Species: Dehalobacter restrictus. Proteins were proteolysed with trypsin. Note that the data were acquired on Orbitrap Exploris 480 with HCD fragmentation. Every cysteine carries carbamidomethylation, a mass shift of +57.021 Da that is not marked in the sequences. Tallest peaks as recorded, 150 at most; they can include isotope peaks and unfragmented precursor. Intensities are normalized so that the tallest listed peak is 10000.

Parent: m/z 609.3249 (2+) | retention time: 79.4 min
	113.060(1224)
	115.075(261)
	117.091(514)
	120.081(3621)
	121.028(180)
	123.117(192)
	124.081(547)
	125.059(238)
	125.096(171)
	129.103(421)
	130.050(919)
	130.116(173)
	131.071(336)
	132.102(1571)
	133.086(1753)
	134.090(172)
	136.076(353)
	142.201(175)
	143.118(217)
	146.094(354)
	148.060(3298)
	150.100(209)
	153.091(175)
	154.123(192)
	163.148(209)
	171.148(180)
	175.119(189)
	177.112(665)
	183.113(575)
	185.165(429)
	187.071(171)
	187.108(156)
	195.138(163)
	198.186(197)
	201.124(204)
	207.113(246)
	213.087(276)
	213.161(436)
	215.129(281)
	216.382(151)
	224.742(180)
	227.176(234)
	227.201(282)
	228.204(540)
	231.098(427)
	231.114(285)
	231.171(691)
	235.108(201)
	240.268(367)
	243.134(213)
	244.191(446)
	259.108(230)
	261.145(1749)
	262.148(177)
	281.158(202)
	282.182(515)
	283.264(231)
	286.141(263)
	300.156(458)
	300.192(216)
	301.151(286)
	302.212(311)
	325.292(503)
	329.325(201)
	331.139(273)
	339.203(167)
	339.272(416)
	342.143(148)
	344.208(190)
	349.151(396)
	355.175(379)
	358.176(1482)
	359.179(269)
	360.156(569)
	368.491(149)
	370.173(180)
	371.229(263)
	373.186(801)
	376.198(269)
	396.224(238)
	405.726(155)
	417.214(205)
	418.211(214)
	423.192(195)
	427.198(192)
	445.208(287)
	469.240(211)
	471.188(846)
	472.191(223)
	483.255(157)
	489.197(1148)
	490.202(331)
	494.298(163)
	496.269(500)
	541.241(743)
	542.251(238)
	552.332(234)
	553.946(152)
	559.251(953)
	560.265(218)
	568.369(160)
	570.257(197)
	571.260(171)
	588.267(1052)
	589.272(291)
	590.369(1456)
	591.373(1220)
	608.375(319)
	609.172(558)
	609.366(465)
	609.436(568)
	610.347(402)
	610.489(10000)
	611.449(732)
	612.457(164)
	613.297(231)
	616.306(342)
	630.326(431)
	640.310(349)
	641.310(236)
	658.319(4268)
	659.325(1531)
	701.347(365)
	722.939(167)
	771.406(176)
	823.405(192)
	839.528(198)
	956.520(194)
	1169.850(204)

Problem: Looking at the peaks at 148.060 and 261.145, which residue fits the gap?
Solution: The distance between the peaks is 113.085, which fits the residue mass of leucine or isoleucine (L/I), 113.084.

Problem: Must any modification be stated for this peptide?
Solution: Yes, this peptide has cyclisation to pyroglutamate on the N-terminus.

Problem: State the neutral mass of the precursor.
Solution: By the relation M = (m/z − 1.00728) × 2, M is 1216.635 Da.

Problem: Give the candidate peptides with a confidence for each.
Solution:
* [-17.0265]-QVFSNVLSVLE (prob. 99%)

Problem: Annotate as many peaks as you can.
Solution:
| m/z | ion |
|---|---|
| 658.32 | b6 |
| 120.08 | F immonium |
| 148.06 | y1 |
| 261.15 | y2 |
| 659.33 | b6 M+1 |
| 358.18 | b3 |
| 559.25 | b5 |
| 130.05 | y1-H2O |
| 541.24 | b5-H2O |
| 183.11 | a2 |
| 282.18 | internal VLS-H2O |
| 630.33 | a6 |
| 349.15 | internal FSN |
| 640.31 | b6-H2O |
| 445.21 | b4 |
| 301.15 | internal SNV |
| 331.14 | internal FSN-H2O |
| 359.18 | b3 M+1 |
| 641.31 | b6-H2O M+1 |
| 300.19 | internal VLS |
| 243.13 | y2-H2O |
| 417.21 | a4 |
| 427.20 | b4-H2O |
| 262.15 | y2 M+1 |
| 771.41 | b7 |

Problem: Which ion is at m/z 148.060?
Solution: That's y1 at m/z 148.060, in other words the last residue (E), charge 1+.

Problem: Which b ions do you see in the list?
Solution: b3, b4, b5, b6 and b7.